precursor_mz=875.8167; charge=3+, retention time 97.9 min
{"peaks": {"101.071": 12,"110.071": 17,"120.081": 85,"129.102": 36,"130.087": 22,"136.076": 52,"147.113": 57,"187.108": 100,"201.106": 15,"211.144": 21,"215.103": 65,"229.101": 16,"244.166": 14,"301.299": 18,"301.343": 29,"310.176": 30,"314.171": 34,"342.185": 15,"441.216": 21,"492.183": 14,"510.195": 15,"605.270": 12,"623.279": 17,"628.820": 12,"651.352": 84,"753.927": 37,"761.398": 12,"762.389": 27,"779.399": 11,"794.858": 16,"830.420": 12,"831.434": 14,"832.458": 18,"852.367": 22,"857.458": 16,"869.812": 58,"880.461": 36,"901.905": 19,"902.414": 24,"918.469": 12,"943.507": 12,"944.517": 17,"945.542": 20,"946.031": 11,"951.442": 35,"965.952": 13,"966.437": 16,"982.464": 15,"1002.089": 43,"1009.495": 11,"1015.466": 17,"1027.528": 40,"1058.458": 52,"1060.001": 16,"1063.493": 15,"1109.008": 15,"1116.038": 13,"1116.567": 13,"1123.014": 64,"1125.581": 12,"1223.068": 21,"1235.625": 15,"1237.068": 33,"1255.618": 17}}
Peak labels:
y1 147.113
y16^2 832.458
y18^2 945.542
y19^2 1002.089
b4 510.195
b5 623.279
y1-H2O 129.102
y1-NH3 130.087
b4-H2O 492.183
b5-H2O 605.270
b7-H2O 831.434
b8-H2O 944.517
b21-NH3^2 1125.581
parent-H2O^3 869.812
imm. Q 101.071
imm. H 110.071
imm. F 120.081
Rank 1: EQDHIIIIPRGLSFSEATASTLVK [good]
Chemical formula: C117H193N31O37
Precursor mass error: +4.2 ppm
Bonds covered: 5 of 23
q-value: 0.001
Protein match: Gamma-adducin (Add3, Q9QYB5)
Stretches of unproven order: E1-H4, P9-V23
Probable co-eluting peptide: DVVVDLVCYRRNGHNEMDEPMFTQPLMYK, 4+, precursor 875.66. Ions: b2 215.103, y2 310.176, b3 314.171, y3 441.216, y5 651.352, y7 880.461, y8 1027.528, y10 1255.618

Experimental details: Sample species: Mus musculus. Experimental condition: strain: C57BL/10J; extract: SDS lysate, MED FASP LysC and trypsin digest. Proteins were digested with trypsin. Instrument: Q Exactive HF; fragmentation: HCD.